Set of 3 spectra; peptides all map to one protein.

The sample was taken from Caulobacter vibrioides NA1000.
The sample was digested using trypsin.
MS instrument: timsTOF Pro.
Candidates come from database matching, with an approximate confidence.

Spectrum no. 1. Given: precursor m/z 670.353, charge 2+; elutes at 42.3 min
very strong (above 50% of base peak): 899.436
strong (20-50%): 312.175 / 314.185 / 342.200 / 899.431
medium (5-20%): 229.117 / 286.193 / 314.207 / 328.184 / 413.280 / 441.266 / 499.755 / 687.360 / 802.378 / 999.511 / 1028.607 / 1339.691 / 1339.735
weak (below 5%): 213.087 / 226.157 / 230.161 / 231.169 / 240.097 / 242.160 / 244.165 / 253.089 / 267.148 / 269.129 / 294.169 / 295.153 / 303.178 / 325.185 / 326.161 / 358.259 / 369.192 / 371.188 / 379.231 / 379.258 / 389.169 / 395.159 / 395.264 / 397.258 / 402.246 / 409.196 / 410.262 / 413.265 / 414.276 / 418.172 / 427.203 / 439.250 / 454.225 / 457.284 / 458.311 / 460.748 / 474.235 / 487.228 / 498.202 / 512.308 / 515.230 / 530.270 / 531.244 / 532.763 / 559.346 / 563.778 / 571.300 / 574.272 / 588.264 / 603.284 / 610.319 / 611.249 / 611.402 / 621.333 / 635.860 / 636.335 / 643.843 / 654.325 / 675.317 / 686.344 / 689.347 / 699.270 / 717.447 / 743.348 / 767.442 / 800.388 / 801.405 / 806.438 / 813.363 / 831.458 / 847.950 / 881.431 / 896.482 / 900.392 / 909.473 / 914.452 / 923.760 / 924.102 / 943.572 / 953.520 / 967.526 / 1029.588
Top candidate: LDLVPDLFDHR - 0.99
Peaks accounted for: 312.18 [y(2)], 427.20 [y(3)], 574.27 [y(4)], 687.36 [y(5)], 802.38 [y(6)], 899.44 [y(7)], 499.76 [y(8)++], 229.12 [b(2)], 342.20 [b(3)], 441.27 [b(4)], 294.17 [y(2)-H2O], 295.15 [y(2)-NH3], 409.20 [y(3)-H2O], 881.43 [y(7)-H2O], 314.21 [a(3)], 1339.69 [precursor], 213.09 [int PD], 328.18 [int DLV], 588.26 [int PDLFD]

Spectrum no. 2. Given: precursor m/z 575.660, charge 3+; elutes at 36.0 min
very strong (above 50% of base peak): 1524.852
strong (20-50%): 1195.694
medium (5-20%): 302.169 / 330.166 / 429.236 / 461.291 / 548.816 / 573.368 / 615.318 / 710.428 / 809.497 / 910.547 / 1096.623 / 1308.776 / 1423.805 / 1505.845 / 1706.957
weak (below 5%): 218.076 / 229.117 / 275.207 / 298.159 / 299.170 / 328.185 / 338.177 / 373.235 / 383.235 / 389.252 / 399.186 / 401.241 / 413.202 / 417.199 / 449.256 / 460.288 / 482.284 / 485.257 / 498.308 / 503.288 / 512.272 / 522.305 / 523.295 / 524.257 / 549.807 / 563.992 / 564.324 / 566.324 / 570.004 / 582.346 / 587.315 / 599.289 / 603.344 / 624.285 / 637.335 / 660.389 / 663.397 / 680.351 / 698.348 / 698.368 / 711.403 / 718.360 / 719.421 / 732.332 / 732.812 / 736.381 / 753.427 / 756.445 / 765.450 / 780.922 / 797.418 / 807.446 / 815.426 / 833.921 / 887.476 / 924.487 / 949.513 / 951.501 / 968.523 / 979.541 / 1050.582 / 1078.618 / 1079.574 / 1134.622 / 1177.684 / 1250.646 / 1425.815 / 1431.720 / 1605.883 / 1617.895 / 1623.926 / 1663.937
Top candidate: TVTDIVWTVHLANKK - 0.99
Peaks accounted for: 275.21 [y(2)], 389.25 [y(3)], 460.29 [y(4)], 573.37 [y(5)], 710.43 [y(6)], 809.50 [y(7)], 910.55 [y(8)], 1096.62 [y(9)], 548.82 [y(9)++], 1195.69 [y(10)], 1308.78 [y(11)], 1423.81 [y(12)], 1524.85 [y(13)], 1623.93 [y(14)], 302.17 [b(3)], 417.20 [b(4)], 815.43 [b(7)], 1078.62 [y(9)-H2O], 1177.68 [y(10)-H2O], 399.19 [b(4)-H2O], 512.27 [b(5)-H2O], 797.42 [b(7)-H2O], 780.92 [b(14)-H2O++], 229.12 [int DI], 299.17 [int LAN], 328.19 [int DIV], 330.17 [int TDI], 429.24 [int VTDI]

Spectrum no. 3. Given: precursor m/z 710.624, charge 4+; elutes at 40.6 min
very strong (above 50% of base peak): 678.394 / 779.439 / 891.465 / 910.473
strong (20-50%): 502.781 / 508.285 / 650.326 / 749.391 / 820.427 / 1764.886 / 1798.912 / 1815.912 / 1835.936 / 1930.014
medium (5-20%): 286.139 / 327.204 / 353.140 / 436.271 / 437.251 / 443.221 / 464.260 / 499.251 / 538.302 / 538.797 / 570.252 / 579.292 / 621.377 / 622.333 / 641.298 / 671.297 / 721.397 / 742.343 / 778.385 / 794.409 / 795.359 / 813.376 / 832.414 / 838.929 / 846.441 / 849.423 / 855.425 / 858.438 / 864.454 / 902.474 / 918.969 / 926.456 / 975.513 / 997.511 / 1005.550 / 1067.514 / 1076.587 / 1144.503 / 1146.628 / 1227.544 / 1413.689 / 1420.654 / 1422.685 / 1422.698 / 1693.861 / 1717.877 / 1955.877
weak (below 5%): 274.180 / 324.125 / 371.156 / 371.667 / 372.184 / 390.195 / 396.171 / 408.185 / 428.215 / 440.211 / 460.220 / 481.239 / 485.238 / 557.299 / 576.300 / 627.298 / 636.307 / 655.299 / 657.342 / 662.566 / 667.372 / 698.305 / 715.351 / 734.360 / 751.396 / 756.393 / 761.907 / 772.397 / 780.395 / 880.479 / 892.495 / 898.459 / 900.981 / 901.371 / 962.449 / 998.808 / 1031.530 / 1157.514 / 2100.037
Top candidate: AIAAHDAVAAIAAGDKPGDTIMTGLAYVR - 0.99
Peaks accounted for: 437.25 [y(3)], 508.29 [y(4)], 621.38 [y(5)], 678.39 [y(6)], 779.44 [y(7)], 910.47 [y(8)], 1693.86 [y(16)], 1764.89 [y(17)], 1835.94 [y(18)], 327.20 [b(4)], 464.26 [b(5)], 579.29 [b(6)], 650.33 [b(7)], 749.39 [b(8)], 820.43 [b(9)], 891.47 [b(10)], 502.78 [b(11)++], 538.30 [b(12)++], 1146.63 [b(13)], 858.44 [b(19)++], 1930.01 [b(21)], 1005.55 [y(9)-H2O], 838.93 [y(16)-NH3++], 849.42 [b(19)-H2O++], 1798.91 [b(20)-H2O], 622.33 [a(7)], 721.40 [a(8)], 286.14 [int DAV], 371.16 [int PGDT]

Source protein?
L-lysine 6-oxidase (CCNA_00591, A0A0H3C436).

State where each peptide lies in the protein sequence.
TVTDIVWTVHLANKK (113-127), LDLVPDLFDHR (340-350), AIAAHDAVAAIAAGDKPGDTIMTGLAYVR (383-411).

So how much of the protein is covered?
Coverage: 55 of 687 residues, 8%.